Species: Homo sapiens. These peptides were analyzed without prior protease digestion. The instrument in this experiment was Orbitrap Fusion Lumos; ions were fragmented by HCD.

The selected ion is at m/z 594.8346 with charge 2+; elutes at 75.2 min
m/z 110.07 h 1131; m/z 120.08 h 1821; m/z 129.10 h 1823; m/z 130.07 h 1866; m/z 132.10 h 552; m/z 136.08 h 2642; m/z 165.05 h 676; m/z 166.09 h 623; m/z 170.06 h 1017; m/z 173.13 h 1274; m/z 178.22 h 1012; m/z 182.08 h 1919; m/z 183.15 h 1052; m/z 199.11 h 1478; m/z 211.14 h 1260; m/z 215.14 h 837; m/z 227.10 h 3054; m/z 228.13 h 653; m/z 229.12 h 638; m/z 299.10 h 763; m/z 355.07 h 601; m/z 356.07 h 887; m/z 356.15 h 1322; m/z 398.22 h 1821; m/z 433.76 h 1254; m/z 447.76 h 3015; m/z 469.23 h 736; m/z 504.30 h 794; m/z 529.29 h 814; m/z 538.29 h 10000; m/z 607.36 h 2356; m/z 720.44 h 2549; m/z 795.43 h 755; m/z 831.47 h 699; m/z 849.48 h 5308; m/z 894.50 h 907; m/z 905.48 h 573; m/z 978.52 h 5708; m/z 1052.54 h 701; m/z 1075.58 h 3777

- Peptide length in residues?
  The peptide has 10 residues.

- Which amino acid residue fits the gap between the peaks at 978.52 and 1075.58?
  The residue mass of proline (P) is 97.05, which matches the gap of 97.06.

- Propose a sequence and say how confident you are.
  IPEELGRLVY [good]

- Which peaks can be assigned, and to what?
  182.08: y1+ +Y
607.36: y5+
720.44: y6+ +L
849.48: y7+ +E
978.52: y8+ +E
1075.58: y9+ +P
538.29: y9++
211.14: b2+ +IP
469.23: b4+ +EE
795.43: b7+ +LGR
398.22: b7++
504.30: b9++ +LV
831.47: y7-H2O+
529.29: y9-H2O++
183.15: a2+
199.11: PE-CO internal
227.10: PE internal
356.15: PEE internal
136.08: Imm-Y

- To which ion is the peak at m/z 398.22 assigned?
  m/z 398.22 is due to b7++, that is, the first 7 residues (IPEELGR), charge 2+.

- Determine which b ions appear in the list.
  b2, b4, b7 and b9.

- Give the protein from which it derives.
  Probable phospholipid-transporting ATPase IIB (ATP9B, O43861), residues 455 to 464.